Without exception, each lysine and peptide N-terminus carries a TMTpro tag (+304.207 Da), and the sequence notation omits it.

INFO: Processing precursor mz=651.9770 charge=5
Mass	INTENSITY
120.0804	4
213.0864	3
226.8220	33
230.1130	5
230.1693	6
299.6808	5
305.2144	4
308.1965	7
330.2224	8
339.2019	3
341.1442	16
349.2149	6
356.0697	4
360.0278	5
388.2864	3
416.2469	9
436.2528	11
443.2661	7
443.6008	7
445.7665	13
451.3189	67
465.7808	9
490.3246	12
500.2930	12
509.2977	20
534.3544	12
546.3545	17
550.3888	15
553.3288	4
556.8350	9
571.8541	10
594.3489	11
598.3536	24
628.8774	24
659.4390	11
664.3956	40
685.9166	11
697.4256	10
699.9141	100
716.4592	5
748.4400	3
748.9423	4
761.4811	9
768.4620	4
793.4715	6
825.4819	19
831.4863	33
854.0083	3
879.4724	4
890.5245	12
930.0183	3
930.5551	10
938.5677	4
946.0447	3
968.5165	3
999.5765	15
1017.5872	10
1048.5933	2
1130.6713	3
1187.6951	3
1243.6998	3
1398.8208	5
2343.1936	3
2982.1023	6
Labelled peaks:
* 699.9141 = b7(2+)
* 451.3189 = y1
* 664.3956 = b6(2+)
* 628.8774 = b5(2+)
* 341.1442 = PDQ internal
* 550.3888 = y2
* 445.7665 = y5(2+)
* 490.3246 = b3(2+)
* 890.5245 = y5
* 436.2528 = PPLQ internal
* 571.8541 = b4(2+)
* 308.1965 = PPL internal
* 793.4715 = y4
* 1398.8208 = b7
* 120.0804 = imm. F
* 748.9423 = b8(2+) 13C
* 305.2144 = tag ion
* 748.4400 = b8(2+)
* 213.0864 = PD internal
* 339.2019 = PLQ internal
* 946.0447 = b12(2+)
* 1048.5933 = y7
Putative peptide: LKEYNAAPPLQGFGISAPDQVK
Match probability: 99%
Close rivals: none
Molecular formula: C131[13C]21H242N30[15N]6O41 | Monoisotopic mass: 3254.8485 Da | Mass error: +0.0 ppm | Share of listed intensity explained: 48% | Bonds covered: 12 of 21
Another precursor seems to contribute: GALLGDVSLGAVM[+15.9949]K (3+, m/z 652.39): b3 546.3545, y2 598.3536, b4 659.4390, y3 697.4256, b5 716.4592, y4 768.4620, y5 825.4819, b6 831.4863, b7 930.5551, y6 938.5677, b8 1017.5872, b9 1130.6713, b10 1187.6951

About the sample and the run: Digestion enzyme: trypsin. What were the spectra measured on? Orbitrap Fusion Lumos.